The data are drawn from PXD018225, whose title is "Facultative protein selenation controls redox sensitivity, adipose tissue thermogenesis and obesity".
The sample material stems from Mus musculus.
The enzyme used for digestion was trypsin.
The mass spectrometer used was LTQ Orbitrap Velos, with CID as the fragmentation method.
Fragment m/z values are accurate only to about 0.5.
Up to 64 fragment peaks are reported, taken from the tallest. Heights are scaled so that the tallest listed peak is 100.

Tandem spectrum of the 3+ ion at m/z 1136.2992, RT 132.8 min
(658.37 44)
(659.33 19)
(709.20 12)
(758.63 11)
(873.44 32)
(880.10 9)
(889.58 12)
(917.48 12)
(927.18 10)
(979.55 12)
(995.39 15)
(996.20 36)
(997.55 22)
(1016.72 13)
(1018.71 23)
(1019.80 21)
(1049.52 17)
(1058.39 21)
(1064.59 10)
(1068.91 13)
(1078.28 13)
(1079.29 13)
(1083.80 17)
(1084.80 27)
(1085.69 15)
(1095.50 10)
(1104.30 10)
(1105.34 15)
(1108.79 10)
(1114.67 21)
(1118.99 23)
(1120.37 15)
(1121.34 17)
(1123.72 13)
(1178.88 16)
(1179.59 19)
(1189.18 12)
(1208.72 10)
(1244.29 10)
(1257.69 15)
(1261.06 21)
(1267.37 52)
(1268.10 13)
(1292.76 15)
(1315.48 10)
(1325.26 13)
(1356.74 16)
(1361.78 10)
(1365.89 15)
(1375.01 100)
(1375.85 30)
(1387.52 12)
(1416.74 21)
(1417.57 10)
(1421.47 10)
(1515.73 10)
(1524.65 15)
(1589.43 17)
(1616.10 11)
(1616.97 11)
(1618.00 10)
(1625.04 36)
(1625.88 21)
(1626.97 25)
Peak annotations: -
Match: none found
Observed mass: 3405.876 Da